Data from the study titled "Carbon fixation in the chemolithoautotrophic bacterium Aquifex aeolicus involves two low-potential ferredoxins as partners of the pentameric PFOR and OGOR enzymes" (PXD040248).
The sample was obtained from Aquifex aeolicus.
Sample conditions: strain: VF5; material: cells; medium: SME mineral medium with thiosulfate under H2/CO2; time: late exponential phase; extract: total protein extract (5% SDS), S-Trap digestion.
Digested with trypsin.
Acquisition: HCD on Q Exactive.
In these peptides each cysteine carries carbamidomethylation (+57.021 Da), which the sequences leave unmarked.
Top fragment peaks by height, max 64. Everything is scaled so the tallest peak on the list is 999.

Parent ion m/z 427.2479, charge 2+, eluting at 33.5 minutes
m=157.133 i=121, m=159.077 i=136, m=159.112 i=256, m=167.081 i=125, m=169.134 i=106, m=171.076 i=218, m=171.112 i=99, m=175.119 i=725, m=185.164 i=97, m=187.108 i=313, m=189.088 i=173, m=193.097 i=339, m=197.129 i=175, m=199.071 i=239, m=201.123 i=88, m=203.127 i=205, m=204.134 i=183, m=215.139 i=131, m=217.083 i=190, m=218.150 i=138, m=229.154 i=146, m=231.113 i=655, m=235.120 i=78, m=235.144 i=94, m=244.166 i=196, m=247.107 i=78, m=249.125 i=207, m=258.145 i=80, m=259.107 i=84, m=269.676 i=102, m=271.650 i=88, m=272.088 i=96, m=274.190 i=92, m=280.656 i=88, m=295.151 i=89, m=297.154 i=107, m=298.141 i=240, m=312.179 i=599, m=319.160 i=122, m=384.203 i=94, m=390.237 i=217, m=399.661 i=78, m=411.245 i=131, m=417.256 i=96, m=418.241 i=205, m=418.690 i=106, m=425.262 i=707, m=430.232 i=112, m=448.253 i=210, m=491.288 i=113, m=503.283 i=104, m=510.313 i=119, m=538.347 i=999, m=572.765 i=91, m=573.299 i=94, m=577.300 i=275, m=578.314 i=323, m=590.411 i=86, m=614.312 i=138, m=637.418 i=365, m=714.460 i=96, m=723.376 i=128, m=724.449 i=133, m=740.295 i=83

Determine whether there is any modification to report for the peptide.
None.

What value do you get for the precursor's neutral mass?
Mass (neutral) 852.481 Da, computed as (m/z − 1.00728) × 2.

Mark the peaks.
538.347 [y4] | 175.119 [y1] | 425.262 [y3] | 312.179 [y2] | 637.418 [y5] | 298.141 [b3-H2O] | 199.071 [b2-H2O] | 418.241 [parent-H2O++] | 217.083 [b2] | 189.088 [a2] | 724.449 [y6] | 269.676 [y4++] | 295.151 [y2-NH3]

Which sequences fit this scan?
ESVLIHR
Posterior probability: 99%
Other candidates: none

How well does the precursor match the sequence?
By calculation the m/z is 427.2482, which means an error of -0.6 ppm.

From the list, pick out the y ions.
y1, y2, y3, y4, y5 and y6.

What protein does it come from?
4-vinyl reductase 4VR domain-containing protein (aq_1655, O67571), residues 35 to 41.

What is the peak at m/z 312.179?
m/z 312.179 is due to y2, that is, the last 2 residues (HR), charge 1+.